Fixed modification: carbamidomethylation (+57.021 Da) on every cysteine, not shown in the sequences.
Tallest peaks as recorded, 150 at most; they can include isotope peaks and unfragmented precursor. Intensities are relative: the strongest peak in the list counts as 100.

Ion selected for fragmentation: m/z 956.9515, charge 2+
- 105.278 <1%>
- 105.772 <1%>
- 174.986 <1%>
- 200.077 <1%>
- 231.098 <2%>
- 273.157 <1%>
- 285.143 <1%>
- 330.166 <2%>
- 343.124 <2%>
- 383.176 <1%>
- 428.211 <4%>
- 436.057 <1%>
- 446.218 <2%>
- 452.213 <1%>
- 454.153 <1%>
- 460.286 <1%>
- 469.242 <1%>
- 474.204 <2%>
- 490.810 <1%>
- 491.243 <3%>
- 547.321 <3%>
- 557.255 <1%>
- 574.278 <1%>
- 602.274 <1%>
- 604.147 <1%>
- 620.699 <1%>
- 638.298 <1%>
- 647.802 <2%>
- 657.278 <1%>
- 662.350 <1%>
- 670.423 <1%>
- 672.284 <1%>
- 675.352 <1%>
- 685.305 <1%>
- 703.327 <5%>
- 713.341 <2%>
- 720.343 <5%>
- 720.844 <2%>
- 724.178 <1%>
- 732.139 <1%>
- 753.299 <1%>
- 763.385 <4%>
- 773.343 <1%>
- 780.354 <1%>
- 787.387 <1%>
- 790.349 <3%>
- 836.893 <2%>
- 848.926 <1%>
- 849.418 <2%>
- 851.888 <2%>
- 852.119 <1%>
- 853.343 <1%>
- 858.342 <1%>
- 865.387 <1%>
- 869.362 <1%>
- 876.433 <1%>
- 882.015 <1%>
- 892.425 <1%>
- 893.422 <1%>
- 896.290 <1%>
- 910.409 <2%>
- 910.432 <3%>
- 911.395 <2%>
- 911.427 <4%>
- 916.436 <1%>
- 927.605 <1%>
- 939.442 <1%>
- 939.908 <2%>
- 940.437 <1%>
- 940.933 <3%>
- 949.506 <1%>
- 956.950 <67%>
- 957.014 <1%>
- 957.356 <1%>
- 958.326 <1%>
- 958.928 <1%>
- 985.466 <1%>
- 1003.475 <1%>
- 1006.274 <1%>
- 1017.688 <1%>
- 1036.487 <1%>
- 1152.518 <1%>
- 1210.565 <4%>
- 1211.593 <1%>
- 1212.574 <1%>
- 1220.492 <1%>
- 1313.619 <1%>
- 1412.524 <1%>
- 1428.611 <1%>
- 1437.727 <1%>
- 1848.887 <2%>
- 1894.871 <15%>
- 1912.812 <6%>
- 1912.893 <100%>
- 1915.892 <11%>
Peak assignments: 460.286 y(4), 547.321 y(5), 662.350 y(6), 763.385 y(7), 910.432 y(8), 1210.565 y(11), 720.343 y(13)++, 848.926 y(16)++, 892.425 y(17)++, 602.274 b(6), 703.327 b(7), 790.349 b(8), 1003.475 b(10), 647.802 y(12)-NH3++, 343.124 b(4)-H2O, 685.305 b(7)-H2O, 773.343 b(8)-NH3, 985.466 b(10)-H2O, 956.950 prec++, 1912.893 prec, 720.844 y(13)++ iso1
Peptide call: ESSGLQTSNVM(ox)TDSTAIR (secure, 99%)
Modifications: oxidation on M11
Molecular formula: C75H129N23O33S
Monoisotopic mass: 1911.8844 Da
Precursor error: +2.1 ppm
Intensity explained: 66%
Protein: Carboxypeptidase Y-deficient protein 8 (PEP8, P40335)
Position in protein: 298-315
Neutral mass: 1911.888 Da

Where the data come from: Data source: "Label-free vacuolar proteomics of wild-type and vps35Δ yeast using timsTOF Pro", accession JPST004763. Organism(s): Saccharomyces cerevisiae. Conditions of this sample: strain: BY4741; material: isolated vacuoles; genotype: wild type; time: stationary phase. Proteins were proteolysed with trypsin. Spectra from timsTOF Pro.